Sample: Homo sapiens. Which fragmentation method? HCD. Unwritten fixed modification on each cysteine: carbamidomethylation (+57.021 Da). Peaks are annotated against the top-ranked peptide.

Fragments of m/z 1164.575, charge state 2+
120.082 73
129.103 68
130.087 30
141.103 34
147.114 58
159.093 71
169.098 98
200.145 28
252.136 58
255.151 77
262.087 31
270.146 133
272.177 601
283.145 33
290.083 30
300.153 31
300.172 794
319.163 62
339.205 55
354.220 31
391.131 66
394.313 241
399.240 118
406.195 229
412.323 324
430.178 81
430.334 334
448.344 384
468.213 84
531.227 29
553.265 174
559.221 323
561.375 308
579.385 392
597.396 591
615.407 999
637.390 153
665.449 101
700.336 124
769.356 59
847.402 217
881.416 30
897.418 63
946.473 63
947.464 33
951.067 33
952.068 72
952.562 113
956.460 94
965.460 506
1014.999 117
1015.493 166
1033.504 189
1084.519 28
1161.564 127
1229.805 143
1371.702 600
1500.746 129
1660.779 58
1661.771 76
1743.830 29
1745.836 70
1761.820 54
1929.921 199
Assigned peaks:
immonium F: 120.082
y1-H2O: 129.103
y1-NH3: 130.087
internal PA-CO: 141.103
y1: 147.114
immonium W: 159.093
internal PA: 169.098
internal PAT-H2O: 252.136
internal TC: 262.087
internal PAT: 270.146
a2: 272.177
internal CE: 290.083
b2: 300.172
y3: 319.163
internal PIQ: 339.205
internal TCE: 391.131
b3: 399.240
y4: 406.195
internal PATC: 430.178
y5: 553.265
internal PATCE: 559.221
y6: 700.336
y7: 847.402
y15++: 881.416
y8: 946.473
y17-H2O++: 956.460
y17++: 965.460
y18++: 1014.999
y9-H2O: 1015.493
y9: 1033.504
y10: 1161.564
y12: 1371.702
y13: 1500.746
y14: 1660.779
y14 isotope: 1661.771
y15: 1761.820
y17: 1929.921
Interpretation: WLVPATCEPIQSVFFFSGDK
Estimated probability: 99%
Mods: only the fixed ones
Protein match: Vitronectin (VTN, P04004)
Position in protein: 424-443
Taxon: Homo sapiens
Residues whose order the peaks leave open: W1-L2, P4-A5, P9-I10, G18-D19